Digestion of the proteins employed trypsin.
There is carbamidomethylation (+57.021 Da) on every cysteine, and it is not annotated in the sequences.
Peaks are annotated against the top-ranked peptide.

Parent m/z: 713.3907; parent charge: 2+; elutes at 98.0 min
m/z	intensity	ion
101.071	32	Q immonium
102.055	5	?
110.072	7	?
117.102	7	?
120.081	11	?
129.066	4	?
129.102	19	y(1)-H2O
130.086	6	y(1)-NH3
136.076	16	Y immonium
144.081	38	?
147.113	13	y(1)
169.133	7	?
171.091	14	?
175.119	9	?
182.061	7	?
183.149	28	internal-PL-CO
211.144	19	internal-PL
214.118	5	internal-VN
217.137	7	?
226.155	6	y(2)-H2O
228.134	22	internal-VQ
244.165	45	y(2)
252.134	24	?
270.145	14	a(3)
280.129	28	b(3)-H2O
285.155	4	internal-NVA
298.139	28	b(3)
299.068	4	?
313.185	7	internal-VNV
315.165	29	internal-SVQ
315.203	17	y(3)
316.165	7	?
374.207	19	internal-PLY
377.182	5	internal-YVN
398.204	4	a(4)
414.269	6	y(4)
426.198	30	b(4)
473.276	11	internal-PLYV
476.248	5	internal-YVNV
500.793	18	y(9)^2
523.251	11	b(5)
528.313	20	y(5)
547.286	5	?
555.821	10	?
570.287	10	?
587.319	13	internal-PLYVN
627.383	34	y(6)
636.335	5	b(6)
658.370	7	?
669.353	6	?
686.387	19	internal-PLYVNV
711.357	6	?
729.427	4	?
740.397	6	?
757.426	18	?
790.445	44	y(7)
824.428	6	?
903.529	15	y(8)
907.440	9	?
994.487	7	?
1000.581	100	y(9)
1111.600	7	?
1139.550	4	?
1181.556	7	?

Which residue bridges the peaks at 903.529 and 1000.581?
The gap is 97.052, which matches proline (P), residue mass 97.053.

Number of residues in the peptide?
13 amino acid residues.

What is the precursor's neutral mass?
Neutral mass = 2 × (m/z − 1.00728) = 1424.767 Da.

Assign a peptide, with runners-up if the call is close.
1) (-17.03)-QSVQPLYVNVAPK | firm, 99%

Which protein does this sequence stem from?
Vascular cell adhesion protein 1 (Vcam1, P29533), residues 500 to 512.

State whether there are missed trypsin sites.
No missed sites.